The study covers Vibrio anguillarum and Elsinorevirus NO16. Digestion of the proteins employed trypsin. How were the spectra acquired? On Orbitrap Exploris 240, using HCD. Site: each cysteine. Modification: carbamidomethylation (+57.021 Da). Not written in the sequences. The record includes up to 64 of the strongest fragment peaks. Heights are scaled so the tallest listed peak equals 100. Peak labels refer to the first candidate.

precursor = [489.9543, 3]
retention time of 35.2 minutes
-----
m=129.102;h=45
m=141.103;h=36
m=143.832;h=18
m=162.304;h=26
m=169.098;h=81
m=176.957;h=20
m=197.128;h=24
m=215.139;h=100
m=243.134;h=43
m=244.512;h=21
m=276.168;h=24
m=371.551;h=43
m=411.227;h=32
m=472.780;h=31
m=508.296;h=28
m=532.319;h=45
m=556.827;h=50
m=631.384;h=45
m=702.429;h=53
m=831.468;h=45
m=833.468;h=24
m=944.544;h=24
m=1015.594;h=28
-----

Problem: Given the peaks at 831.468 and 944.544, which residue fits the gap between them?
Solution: The gap comes to 113.076. The residue that fits is leucine or isoleucine (L/I), residue mass 113.084.

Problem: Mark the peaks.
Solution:
| m/z | ion |
|---|---|
| 532.319 | y5 |
| 631.384 | y6 +V |
| 702.429 | y7 +A |
| 831.468 | y8 +E |
| 944.544 | y9 +L |
| 472.780 | y9^2+ |
| 1015.594 | y10 +A |
| 508.296 | y10^2+ |
| 556.827 | y11^2+ +P |
| 371.551 | y11^3+ |
| 243.134 | b2 +EL |
| 215.139 | a2 |
| 141.103 | PA-CO internal |
| 169.098 | PA internal |
| 411.227 | PALE internal |

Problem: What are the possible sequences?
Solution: ELLPALEAVAKASR [99%]